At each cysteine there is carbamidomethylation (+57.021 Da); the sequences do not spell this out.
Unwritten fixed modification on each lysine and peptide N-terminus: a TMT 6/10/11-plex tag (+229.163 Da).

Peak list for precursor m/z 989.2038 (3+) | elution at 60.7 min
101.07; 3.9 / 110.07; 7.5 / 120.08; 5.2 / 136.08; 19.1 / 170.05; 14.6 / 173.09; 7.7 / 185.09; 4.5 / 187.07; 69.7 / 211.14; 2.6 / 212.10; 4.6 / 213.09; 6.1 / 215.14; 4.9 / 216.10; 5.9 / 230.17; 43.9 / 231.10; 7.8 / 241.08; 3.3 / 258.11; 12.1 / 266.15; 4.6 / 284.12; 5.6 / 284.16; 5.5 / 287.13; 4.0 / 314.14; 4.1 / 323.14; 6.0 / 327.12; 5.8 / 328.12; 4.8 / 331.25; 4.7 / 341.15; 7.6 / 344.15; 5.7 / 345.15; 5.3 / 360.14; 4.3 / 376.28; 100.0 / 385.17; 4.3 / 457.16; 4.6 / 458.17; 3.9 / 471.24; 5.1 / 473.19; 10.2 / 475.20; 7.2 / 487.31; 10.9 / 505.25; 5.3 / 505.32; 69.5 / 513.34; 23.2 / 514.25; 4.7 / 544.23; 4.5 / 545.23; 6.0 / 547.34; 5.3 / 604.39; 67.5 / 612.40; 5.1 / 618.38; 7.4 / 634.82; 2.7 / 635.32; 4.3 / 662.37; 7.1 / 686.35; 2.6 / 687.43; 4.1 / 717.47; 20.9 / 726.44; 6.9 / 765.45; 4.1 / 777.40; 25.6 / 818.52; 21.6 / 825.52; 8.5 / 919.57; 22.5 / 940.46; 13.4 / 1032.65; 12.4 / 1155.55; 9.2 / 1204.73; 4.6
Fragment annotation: Imm-Q 101.07; Imm-H 110.07; Imm-F 120.08; Imm-Y 136.08; intact tag 230.17; TEE internal 360.14; y1 376.28; y2 513.34; b3 547.34; y3 612.40; b4 662.37; y4 726.44; b5 777.40; y5 825.52; b6 940.46; b8 1155.55
What it could be:
1) GIFDDYSQITSLVTEEIVNVHK (confidence 90%)
Elemental formula: C128[13C]8H215N29[15N]2O42; Monoisotopic mass: 2964.5850 Da; Error: +1.5 ppm; Matched intensity: 36%; Cleavages seen: 10 of 21; From protein: Tyrosine-protein kinase Fer (Fer, P70451); Neutral mass: 2964.590 Da; Order not fixed by the main ion series: G1-F3, S7-Q8, I9-I17

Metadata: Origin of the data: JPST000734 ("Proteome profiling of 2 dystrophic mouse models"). Taxon: Mus musculus. The sample: strain: C57BL/6 background; material: tibialis anterior muscle; health: mixed: healthy and Duchenne muscular dystrophy models; time: 80 weeks of age; multiplexed genotypes: wild type, mdx, mdx52 (3 mice each); fraction: IEF fraction 35. Proteolysis: trypsin. Fragment spectra were generated by HCD and measured on Q Exactive.